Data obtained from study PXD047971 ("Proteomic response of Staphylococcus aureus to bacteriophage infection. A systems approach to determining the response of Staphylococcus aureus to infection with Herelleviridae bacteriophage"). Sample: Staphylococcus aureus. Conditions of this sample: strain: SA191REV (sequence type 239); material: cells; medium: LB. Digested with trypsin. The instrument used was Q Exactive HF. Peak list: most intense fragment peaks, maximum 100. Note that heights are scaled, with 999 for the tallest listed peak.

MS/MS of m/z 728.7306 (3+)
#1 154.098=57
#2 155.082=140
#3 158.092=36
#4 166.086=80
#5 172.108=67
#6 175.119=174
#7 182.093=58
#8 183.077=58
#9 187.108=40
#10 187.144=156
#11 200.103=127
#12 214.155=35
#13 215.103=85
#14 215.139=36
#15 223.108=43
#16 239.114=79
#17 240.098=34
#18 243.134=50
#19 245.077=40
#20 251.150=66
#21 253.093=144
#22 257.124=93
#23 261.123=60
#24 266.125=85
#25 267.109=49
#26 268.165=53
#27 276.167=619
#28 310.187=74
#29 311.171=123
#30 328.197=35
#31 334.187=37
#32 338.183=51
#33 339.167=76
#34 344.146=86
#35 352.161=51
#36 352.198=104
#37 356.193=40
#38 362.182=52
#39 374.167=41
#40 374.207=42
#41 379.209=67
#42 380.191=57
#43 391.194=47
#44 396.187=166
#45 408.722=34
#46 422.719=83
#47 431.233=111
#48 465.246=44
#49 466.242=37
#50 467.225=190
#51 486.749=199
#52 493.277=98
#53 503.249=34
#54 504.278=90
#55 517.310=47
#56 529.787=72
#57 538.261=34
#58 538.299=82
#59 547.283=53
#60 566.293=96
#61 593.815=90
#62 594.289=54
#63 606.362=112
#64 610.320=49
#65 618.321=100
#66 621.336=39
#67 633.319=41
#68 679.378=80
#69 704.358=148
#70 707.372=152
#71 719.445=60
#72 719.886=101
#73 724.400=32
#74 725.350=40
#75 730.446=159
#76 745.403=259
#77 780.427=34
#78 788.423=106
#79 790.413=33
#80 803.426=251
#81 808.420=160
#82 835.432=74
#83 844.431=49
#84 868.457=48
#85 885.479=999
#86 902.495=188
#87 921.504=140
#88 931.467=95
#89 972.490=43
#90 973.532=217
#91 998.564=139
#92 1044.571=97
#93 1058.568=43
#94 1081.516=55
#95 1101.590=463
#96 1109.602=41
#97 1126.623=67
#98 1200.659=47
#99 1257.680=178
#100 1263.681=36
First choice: TLHDVLELHQIPGIAGVDTR
How sure: firm
PTMs: none
Theoretical neutral mass: 2183.1699 Da
Precursor mass error: +0.0 ppm
Matched intensity: 42%
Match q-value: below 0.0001
From protein: Carbamoyl phosphate synthase small chain (carA, P63729)
Taxon: Staphylococcus aureus
Residues whose order the peaks leave open: T1-L2, G13-I14, G16-V17
Fragment ions: y1-NH3 (158.092) | y1 (175.119) | a2 (187.144) | b2 (215.139) | internal-IPG (268.165) | y2 (276.167) | b3-H2O (334.187) | internal-HDV (352.161) | b3 (352.198) | internal-ELH-H2O (362.182) | y3-NH3 (374.167) | internal-LHQ (379.209) | internal-ELH (380.191) | y3 (391.194) | internal-LHDV (465.246) | b4 (467.225) | internal-LELH (493.277) | b9++ (529.787) | a5 (538.299) | y5 (547.283) | b5 (566.293) | b10++ (593.815) | y6 (618.321) | b6 (679.378) | a7 (780.427) | y8 (788.423) | b7-H2O (790.413) | b7 (808.420) | y9-NH3 (868.457) | y9 (885.479) | b8 (921.504) | y10 (998.564) | b9 (1058.568) | y11-NH3 (1109.602) | y11 (1126.623) | y12 (1263.681)
Likely also present: QAGVGAAVVAELSER, charge 2, m/z 728.89; its peaks: b2 (200.103) | b3 (257.124) | b4 (356.193) | y4 (504.278) | y5 (633.319) | y6 (704.358) | y7 (803.426) | y8 (902.495) | y9 (973.532) | y10 (1044.571) | y11 (1101.590) | y12 (1200.659) | y13 (1257.680)